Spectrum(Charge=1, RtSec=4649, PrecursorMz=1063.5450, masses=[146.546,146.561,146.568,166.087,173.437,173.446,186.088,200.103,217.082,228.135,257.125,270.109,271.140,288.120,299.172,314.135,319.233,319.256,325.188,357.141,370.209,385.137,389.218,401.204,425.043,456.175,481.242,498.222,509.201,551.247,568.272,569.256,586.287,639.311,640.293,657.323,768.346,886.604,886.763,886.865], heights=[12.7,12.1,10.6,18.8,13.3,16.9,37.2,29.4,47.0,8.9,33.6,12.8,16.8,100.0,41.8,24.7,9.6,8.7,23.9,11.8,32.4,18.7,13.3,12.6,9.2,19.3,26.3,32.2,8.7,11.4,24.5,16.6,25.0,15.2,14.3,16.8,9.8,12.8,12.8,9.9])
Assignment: SEALNAAQIF (99%)
Chemical formula: C47H74N12O16; Error: +3.0 ppm; Intensity explained: 57%; Backbone bonds with an ion: 6 of 9; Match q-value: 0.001; Measured neutral mass: 1062.538 Da; Residues the ladder does not order: S1-E2, N5-A6, Q8-I9
What each peak is: y(1) at 166.087; b(2) at 217.082; b(3) at 288.120; b(4) at 401.204; b(6) at 586.287; b(7) at 657.323; y(3)-H2O at 389.218; b(5)-NH3 at 498.222; b(6)-H2O at 568.272; b(6)-NH3 at 569.256; b(7)-H2O at 639.311; b(7)-NH3 at 640.293; b(8)-NH3 at 768.346; int. NAA at 257.125; int. AAQ at 271.140; int. ALN at 299.172; int. ALNA at 370.209

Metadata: The analysed material came from Homo sapiens. Digestion enzyme: none used. Instrument for these spectra: Orbitrap Fusion.